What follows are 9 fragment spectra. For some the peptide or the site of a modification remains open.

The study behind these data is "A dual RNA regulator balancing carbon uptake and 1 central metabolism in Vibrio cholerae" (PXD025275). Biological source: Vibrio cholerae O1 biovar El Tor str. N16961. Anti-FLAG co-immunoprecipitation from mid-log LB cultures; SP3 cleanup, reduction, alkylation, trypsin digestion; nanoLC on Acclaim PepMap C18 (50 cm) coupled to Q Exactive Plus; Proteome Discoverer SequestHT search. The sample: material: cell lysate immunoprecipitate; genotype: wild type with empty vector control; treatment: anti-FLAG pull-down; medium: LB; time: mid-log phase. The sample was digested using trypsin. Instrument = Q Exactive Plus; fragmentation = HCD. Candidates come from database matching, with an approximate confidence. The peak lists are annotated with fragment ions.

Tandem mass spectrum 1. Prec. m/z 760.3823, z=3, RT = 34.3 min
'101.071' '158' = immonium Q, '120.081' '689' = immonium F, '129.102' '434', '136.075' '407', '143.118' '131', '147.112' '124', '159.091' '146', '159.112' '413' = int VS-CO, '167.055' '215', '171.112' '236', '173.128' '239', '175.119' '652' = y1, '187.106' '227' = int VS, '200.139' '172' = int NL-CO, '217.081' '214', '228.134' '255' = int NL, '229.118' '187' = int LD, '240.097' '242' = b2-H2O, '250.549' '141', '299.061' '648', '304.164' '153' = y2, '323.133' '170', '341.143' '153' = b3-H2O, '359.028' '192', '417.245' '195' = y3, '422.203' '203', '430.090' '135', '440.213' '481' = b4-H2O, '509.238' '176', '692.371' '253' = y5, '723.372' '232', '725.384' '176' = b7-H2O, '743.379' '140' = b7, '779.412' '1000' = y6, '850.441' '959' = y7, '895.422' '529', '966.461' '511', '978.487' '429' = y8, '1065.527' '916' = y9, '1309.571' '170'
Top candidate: EQTVSVVNLDQSQASFQLER with an M+1 precursor (85%)
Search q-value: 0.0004; Protein's organism: Vibrio cholerae

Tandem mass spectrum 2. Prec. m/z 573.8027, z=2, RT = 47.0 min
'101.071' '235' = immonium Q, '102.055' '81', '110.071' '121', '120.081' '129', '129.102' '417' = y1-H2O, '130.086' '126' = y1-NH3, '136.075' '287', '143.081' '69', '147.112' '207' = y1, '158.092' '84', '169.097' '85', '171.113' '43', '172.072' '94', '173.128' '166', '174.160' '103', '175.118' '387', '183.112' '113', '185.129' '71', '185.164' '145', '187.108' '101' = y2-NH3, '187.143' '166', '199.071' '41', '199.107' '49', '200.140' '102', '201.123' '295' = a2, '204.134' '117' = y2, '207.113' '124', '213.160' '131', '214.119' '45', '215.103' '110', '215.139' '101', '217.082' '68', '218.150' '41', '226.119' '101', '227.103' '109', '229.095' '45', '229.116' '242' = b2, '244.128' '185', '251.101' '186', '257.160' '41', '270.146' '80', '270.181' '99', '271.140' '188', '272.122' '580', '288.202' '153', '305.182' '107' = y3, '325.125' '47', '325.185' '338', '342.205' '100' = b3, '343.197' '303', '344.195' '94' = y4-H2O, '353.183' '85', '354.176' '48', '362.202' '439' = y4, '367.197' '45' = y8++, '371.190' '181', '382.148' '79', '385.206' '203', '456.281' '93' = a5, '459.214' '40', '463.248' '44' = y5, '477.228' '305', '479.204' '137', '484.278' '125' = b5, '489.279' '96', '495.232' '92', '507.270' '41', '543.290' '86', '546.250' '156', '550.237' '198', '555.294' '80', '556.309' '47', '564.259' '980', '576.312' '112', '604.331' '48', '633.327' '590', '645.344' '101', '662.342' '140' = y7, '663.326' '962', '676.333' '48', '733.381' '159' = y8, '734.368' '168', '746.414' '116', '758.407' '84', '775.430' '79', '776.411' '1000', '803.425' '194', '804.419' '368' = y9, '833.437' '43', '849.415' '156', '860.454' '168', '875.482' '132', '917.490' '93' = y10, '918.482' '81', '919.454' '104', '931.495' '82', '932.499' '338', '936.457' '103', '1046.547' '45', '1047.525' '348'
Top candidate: DLIAAAQTGTGK with an M+1 precursor (70%); alternatively DLIAAAQ(deam)TGTGK (15%)
The 1 Da shift has two readings: isotope or deamidation.
Protein's organism: Vibrio cholerae

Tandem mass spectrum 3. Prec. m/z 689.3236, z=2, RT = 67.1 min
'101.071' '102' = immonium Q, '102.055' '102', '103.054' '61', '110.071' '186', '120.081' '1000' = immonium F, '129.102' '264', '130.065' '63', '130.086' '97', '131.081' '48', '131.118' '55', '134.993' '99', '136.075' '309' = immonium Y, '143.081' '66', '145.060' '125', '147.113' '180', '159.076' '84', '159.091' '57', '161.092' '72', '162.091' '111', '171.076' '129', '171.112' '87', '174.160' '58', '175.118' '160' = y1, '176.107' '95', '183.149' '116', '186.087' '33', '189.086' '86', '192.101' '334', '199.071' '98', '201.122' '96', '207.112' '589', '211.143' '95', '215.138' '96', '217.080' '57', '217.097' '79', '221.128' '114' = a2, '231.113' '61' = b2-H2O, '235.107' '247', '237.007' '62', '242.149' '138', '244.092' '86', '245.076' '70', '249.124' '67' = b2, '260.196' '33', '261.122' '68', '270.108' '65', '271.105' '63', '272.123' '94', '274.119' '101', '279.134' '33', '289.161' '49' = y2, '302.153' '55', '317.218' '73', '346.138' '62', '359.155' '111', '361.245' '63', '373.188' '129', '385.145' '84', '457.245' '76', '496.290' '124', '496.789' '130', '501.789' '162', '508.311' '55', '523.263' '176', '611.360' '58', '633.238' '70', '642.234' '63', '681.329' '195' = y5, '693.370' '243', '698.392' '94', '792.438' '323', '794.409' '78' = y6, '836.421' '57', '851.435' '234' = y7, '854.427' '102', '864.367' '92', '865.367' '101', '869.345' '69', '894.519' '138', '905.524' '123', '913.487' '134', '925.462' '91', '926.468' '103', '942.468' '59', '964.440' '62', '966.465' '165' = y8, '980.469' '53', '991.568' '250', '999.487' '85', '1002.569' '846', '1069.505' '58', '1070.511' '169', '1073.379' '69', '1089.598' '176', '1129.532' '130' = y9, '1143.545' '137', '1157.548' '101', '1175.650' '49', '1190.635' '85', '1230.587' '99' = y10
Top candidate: FTYN(deam)GITQYNR (98%)
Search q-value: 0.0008; Protein's organism: Vibrio cholerae

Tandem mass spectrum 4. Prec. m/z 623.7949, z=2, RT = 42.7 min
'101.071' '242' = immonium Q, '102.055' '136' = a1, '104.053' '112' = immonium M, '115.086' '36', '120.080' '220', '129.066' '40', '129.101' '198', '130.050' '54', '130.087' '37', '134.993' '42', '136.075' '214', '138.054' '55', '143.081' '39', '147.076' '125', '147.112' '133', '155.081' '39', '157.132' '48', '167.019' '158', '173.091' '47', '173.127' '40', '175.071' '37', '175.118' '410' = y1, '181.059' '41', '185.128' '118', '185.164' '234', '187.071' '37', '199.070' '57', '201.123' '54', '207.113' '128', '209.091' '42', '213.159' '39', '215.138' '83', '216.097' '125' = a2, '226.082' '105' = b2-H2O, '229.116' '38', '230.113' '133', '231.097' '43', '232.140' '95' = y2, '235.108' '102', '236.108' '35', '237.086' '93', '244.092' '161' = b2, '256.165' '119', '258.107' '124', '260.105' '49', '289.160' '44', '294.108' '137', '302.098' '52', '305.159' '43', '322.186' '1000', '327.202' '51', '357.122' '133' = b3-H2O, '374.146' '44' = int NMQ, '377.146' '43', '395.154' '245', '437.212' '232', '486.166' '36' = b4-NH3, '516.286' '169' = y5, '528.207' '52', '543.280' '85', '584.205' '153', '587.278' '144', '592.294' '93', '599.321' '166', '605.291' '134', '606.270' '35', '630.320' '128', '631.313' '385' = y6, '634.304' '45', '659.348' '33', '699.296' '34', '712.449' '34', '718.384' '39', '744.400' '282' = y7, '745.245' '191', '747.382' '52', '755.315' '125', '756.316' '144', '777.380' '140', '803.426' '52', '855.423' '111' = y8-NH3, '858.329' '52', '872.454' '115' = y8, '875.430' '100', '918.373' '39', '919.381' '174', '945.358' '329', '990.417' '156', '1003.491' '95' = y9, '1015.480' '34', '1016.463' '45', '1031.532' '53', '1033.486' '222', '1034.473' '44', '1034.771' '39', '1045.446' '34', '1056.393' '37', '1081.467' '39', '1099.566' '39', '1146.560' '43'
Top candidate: ENMQLN(deam)GQVGR (99%)
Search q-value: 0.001; Protein's organism: Vibrio cholerae

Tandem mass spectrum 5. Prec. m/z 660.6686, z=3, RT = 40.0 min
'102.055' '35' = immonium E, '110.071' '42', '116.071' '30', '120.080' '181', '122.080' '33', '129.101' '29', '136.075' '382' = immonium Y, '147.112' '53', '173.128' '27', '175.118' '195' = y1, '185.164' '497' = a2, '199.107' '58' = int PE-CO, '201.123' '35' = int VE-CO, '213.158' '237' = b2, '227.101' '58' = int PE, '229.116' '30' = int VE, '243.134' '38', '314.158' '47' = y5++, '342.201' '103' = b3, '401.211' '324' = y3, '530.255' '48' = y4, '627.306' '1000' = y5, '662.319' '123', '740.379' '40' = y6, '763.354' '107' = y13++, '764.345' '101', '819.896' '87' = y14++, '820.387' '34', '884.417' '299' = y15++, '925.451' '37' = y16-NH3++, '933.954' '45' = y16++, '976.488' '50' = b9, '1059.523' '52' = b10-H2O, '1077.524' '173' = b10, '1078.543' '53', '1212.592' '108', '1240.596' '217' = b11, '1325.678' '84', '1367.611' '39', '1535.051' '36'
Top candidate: IVELAEALDTYIPEPER and a sodium ion in place of a proton (+21.982 Da), position not fixed by the fragments (90%)

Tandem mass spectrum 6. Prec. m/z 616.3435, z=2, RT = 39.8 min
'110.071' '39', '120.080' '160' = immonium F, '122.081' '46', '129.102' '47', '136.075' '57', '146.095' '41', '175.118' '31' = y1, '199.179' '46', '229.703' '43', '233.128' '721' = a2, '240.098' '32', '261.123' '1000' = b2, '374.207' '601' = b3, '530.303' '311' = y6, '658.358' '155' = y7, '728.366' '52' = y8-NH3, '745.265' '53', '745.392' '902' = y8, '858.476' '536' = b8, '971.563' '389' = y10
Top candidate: (+26)-SFLLSQGVAAGR (65%)

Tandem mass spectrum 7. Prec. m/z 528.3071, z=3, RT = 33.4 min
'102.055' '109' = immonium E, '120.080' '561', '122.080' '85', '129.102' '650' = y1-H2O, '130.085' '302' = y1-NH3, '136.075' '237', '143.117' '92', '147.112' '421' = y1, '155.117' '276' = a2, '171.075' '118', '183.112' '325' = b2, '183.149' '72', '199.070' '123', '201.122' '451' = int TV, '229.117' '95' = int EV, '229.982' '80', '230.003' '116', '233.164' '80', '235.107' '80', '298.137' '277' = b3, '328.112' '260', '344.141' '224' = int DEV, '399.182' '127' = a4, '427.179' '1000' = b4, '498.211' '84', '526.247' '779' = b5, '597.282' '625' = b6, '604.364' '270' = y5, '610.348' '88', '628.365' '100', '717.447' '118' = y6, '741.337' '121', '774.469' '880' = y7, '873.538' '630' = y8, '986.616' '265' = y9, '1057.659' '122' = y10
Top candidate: (+26)-VGDEVAIVGIKETVK (90%)
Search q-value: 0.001

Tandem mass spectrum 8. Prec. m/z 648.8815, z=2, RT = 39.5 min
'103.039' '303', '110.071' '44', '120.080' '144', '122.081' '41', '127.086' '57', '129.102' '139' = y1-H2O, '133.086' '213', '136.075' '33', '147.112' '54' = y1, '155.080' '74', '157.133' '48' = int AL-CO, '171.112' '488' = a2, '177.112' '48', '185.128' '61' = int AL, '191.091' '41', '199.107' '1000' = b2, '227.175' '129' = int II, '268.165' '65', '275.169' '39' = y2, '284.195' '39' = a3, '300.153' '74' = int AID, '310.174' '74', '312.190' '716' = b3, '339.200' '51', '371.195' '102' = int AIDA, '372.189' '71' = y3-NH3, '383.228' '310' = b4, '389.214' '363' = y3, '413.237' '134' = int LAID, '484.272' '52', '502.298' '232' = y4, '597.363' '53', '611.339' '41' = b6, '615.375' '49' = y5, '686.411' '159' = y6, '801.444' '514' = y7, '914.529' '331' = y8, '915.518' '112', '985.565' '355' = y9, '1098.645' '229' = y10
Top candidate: (+26)-TALAIDAIINQK (85%)
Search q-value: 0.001; Protein's organism: Vibrio cholerae

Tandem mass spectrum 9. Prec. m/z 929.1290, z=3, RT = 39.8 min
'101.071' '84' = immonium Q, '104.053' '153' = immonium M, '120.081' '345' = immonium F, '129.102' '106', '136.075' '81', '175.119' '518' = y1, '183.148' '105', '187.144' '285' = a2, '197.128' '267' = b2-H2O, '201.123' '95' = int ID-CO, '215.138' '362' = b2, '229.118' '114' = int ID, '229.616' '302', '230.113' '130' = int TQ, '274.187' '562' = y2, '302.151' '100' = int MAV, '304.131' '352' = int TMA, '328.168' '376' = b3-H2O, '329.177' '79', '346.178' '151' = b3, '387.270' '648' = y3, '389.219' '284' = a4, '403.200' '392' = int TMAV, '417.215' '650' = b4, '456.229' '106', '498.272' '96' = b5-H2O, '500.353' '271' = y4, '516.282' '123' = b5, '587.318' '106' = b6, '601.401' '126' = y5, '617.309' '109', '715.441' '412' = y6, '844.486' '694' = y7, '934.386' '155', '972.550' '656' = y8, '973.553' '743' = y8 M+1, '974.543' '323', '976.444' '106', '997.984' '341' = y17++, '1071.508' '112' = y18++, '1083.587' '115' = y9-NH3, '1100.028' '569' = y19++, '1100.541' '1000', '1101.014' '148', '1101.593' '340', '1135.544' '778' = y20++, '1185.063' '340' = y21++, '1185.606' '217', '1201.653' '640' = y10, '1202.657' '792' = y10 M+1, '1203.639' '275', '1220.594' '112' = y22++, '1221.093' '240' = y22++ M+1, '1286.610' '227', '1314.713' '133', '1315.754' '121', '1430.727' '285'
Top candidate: ITMAVAGFGDEEIDITQQENTLIVR, carrying a sodium ion in place of a proton (+21.982 Da) at an undetermined site (90%)
Protein's organism: Vibrio cholerae